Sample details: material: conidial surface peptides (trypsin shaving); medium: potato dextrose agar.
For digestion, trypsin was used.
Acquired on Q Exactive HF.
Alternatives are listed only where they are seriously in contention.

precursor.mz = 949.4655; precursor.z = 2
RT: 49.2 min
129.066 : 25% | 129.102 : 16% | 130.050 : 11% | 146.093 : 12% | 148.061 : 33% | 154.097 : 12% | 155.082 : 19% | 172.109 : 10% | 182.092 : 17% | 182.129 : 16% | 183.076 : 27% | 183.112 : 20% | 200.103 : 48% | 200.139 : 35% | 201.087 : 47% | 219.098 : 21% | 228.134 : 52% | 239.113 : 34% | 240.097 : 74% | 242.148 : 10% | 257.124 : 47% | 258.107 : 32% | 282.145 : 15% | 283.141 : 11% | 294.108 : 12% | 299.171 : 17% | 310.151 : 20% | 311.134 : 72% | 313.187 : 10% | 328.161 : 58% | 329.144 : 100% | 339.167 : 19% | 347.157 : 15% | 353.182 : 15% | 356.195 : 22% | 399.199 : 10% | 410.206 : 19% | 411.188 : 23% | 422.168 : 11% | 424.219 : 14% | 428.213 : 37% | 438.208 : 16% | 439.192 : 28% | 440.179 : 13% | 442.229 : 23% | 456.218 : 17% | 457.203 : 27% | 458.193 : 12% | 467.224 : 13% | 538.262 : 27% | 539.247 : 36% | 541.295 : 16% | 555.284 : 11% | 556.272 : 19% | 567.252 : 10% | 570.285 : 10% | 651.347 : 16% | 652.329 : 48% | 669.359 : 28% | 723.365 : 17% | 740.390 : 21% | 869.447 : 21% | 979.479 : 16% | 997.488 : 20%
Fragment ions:
148.061,y1 +E
219.098,y2 +A
347.157,y3 +Q
228.134,b2 +QV
299.171,b3 +A
428.213,b4 +E
556.272,b5 +Q
669.359,b6 +L
740.390,b7 +A
869.447,b8 +E
997.488,b9 +Q
130.050,y1-18
201.087,y2-18
329.144,y3-18
457.203,y4-18
458.193,y4-17
282.145,b3-17
410.206,b4-18
411.188,b4-17
538.262,b5-18
539.247,b5-17
651.347,b6-18
652.329,b6-17
723.365,b7-17
979.479,b9-18
200.139,a2
172.109,int QA-28
200.103,int QA
240.097,int EQ-18
242.148,int QL
257.124,int QQ
258.107,int EQ
313.187,int QLA
328.161,int QQA
356.195,int QVQ
399.199,int AQQA
442.229,int AEQL
456.218,int QQAQ
Proposed sequence: QVAEQLAEQVQQAQQAE 0.99
Modifications: none
Mass error: -0.7 ppm
Intensity explained: 69%
Termini: one end was not made by the enzyme
Stretches of unproven order: Q1-V2, V10-Q14